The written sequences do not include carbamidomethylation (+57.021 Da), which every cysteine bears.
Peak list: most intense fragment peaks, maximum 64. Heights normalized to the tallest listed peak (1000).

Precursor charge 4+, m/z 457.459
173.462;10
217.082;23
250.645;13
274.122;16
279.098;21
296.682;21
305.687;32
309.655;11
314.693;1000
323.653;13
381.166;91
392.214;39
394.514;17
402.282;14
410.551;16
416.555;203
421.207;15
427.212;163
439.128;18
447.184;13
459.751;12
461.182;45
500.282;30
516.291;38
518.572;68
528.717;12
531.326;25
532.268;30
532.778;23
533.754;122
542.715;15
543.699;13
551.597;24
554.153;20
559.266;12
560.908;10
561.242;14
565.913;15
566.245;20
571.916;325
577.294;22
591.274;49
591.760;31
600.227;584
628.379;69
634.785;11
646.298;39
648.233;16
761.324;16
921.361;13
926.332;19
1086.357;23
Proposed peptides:
* ICRESN(deam)CYDPERVK | secure
Share of listed intensity explained: 75%
Bond coverage: 11 of 13
Precursor neutral mass: 1825.807 Da
Residues whose order the peaks leave open: R3-E4, R12-V13
Annotated peaks:
173.462;10 [unknown]
217.082;23 [internal ES]
250.645;13 [unknown]
274.122;16 [b2+]
279.098;21 [internal YD]
296.682;21 [unknown]
305.687;32 [y5-H2O++]
309.655;11 [unknown]
314.693;1000 [y5++]
323.653;13 [b5++]
381.166;91 [b6++]
392.214;39 [unknown]
394.514;17 [y9+++]
402.282;14 [y3+]
410.551;16 [unknown]
416.555;203 [unknown]
421.207;15 [unknown]
427.212;163 [unknown]
439.128;18 [internal N(deam)CY]
447.184;13 [unknown]
459.751;12 [unknown]
461.182;45 [b7++]
500.282;30 [unknown]
516.291;38 [unknown]
518.572;68 [y12+++]
528.717;12 [unknown]
531.326;25 [y4+]
532.268;30 [unknown]
532.778;23 [unknown]
533.754;122 [y8++]
542.715;15 [b8++]
543.699;13 [unknown]
551.597;24 [unknown]
554.153;20 [internal N(deam)CYD]
559.266;12 [b4+]
560.908;10 [b13+++]
561.242;14 [b13+++ M+1]
565.913;15 [unknown]
566.245;20 [unknown]
571.916;325 [y13+++]
577.294;22 [unknown]
591.274;49 [unknown]
591.760;31 [unknown]
600.227;584 [b9++]
628.379;69 [y5+]
634.785;11 [y10++]
646.298;39 [b5+]
648.233;16 [unknown]
761.324;16 [b6+]
921.361;13 [b7+]
926.332;19 [unknown]
1086.357;23 [unknown]

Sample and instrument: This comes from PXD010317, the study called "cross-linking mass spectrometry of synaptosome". Sample: Mus musculus. The sample: run type: fraction series; strain: C57BL/6; material: hippocampus; extract: synaptosome fraction; treatment: DSSO cross-linking; fraction: SCX fraction 19. The digesting enzyme was trypsin. Acquired on LTQ Orbitrap Elite with CID.